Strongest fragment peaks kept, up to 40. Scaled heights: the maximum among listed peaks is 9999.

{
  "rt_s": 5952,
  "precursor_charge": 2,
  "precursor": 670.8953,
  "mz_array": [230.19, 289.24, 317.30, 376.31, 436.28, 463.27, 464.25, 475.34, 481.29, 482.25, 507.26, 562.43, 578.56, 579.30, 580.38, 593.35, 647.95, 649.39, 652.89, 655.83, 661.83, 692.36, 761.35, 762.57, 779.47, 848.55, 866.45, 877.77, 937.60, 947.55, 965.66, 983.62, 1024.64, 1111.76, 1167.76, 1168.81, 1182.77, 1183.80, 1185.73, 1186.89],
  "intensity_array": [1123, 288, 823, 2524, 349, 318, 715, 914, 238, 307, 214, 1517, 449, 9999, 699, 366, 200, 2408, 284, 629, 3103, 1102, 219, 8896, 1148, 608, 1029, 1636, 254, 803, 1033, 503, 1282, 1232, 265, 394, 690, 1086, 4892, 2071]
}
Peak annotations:
376.31: y1+ +K[+229.1629]
475.34: y2+ +V
562.43: y3+ +S
649.39: y4+ +S
762.57: y5+ +I
464.25: b2+ +[+229.1629]-YA
579.30: b3+ +D
692.36: b4+ +I
779.47: b5+ +S
866.45: b6+ +S
965.66: b7+ +V
761.35: b5-H2O+
848.55: b6-H2O+
947.55: b7-H2O+
436.28: a2+
937.60: a7+
661.83: prec-H2O++
580.38: b3+ 13C
Proposed peptides: {"[+229.1629]-YADISSVK[+229.1629]": "secure"}
Monoisotopic mass: 1339.7753 Da | Intensity explained: 66% | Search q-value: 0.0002 | Organism: Paratrimastix pyriformis | Observed mass: 1339.776 Da | Stretches of unproven order: Y1-A2

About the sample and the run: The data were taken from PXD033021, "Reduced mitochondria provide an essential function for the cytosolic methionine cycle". The material is from Paratrimastix pyriformis. Experimental condition: material: cells; tmt channels: differential centrifugation subcellular fractions (LOPIT). Cleavage enzyme: trypsin. Mass spectrometer: Orbitrap Fusion. Fragmentation method: CID. Fragments were measured at unit resolution, so match them within 0.5 m/z.